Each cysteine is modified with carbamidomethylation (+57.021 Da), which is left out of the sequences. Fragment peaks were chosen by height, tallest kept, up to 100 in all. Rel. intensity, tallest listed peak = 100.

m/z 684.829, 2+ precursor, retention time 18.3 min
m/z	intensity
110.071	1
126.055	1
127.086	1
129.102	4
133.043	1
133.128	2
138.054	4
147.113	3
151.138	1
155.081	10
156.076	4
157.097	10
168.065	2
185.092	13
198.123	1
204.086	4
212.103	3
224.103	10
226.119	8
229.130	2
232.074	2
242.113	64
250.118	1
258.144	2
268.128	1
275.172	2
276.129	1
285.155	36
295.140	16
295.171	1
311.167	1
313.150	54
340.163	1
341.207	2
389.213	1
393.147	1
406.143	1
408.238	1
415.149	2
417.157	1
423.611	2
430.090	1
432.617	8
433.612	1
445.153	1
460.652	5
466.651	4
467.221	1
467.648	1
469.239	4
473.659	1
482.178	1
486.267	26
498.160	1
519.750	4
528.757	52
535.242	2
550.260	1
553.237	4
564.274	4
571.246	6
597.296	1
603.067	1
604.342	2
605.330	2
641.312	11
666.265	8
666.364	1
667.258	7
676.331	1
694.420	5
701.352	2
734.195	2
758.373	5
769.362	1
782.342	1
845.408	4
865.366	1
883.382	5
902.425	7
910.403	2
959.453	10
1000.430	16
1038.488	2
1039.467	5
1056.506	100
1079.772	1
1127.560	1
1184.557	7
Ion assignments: y1 147.11 | y2 275.17 | y3 389.21 | y4 486.27 | y6 701.35 | y7 758.37 | y8 845.41 | y9 902.43 | y10 959.45 | y11 1056.51 | y11++ 528.76 | y12++ 564.27 | y13 1184.56 | y14++ 641.31 | b2 185.09 | b3 242.11 | b4 313.15 | b6 467.22 | b11 883.38 | y1-H2O 129.10 | y2-NH3 258.14 | y4-NH3 469.24 | y5-NH3 597.30 | y11-H2O 1038.49 | y11-NH3 1039.47 | y11-H2O++ 519.75 | b3-H2O 224.10 | b4-H2O 295.14 | a2 157.10 | a4 285.16 | int. PG-CO 127.09 | int. PG 155.08 | int. QP-CO 198.12 | int. PN 212.10 | int. QP 226.12 | int. QPN 340.16
What it could be:
1. SPGAPGGSGSQPNQK, 0.99
Theoretical neutral mass: 1367.6430 Da
Intensity explained: 79%
Bonds covered: 13 of 14
Source protein: Zyxin (ZYX, Q15942)
Residues: 281-295
Taxon: Homo sapiens
Measured neutral mass: 1367.643 Da

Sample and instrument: Sample: Homo sapiens. Spectra were acquired by HCD fragmentation.